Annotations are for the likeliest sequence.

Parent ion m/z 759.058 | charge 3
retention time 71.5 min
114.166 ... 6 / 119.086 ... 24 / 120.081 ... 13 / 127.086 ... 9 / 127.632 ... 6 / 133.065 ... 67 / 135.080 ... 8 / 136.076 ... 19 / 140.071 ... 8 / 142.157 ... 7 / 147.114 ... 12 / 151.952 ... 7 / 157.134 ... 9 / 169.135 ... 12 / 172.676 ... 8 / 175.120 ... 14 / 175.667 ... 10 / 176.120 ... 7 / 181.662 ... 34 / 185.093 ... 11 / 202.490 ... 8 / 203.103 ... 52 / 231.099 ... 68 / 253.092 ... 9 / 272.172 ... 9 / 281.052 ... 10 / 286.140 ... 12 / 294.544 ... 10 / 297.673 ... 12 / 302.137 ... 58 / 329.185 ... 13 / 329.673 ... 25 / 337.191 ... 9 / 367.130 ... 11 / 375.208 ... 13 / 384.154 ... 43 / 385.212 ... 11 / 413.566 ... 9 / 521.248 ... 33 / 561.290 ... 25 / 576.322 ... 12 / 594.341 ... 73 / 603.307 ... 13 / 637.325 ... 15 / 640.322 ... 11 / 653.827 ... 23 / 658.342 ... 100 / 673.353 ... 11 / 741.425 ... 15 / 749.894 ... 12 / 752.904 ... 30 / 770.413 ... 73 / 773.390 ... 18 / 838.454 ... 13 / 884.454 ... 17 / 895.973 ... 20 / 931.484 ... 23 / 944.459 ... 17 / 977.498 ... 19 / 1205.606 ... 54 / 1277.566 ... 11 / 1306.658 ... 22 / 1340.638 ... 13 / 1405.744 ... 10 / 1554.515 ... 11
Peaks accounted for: [(147.114, "y1 +K"), (673.353, "y7"), (770.413, "y8 +P"), (884.454, "y9 +N"), (1205.606, "y12 +PSH"), (603.307, "y12(2+)"), (1306.658, "y13 +T"), (653.827, "y13(2+)"), (1405.744, "y14 +V"), (752.904, "y15(2+) +V"), (231.099, "b2 +TE"), (302.137, "b3 +A"), (203.103, "a2"), (286.140, "internal DGI"), (385.212, "internal EALA")]
Candidate: TEALADGIVVTPSHNPPSDGGIK 90%
Molecular formula: C98H159N27O35
Monoisotopic mass: 2274.1492 Da
Matched intensity: 34%
Bond coverage: 10 of 22
Measured neutral mass: 2274.152 Da
Order taken from the database: T1-E2, L4-I8, P12-H14, P17-I22
Likely also present: YPLVDGQGNFGSPGNDPPAAM(ox)R, 3+, precursor 759.35. Ions: y1 175.120, y5 561.290, y6 658.342, b7 773.390, b9 944.459

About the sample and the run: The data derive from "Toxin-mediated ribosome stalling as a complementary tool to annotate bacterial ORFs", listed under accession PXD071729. Material from Mycobacterium tuberculosis H37Rv was analysed. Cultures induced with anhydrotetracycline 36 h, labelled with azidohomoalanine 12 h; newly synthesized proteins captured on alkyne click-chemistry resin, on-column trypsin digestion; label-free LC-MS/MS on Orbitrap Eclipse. Enzyme used for proteolysis: trypsin. The mass spectrometer was Orbitrap Eclipse.